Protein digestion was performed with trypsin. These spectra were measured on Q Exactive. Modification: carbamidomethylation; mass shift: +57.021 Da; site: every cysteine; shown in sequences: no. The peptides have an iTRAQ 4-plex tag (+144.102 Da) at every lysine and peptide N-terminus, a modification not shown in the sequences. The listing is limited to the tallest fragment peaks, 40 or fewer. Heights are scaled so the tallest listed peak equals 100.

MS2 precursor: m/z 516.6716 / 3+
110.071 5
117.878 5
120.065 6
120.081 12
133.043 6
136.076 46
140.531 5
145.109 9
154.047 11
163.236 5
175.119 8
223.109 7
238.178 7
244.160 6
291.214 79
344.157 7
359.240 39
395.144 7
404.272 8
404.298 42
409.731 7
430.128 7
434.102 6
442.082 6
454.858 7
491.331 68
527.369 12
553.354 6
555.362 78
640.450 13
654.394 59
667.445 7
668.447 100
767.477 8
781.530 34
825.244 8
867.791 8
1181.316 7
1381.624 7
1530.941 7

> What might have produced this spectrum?
TLPVLLLYSIK (0.99)

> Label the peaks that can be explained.
imm Y = 136.08; whole tag = 145.11; y1 = 291.21; b2 = 359.24; y2 = 404.30; y3 = 491.33; a4 = 527.37; b4 = 555.36; a5 = 640.45; y4 = 654.39; b5 = 668.45; y5 = 767.48; b6 = 781.53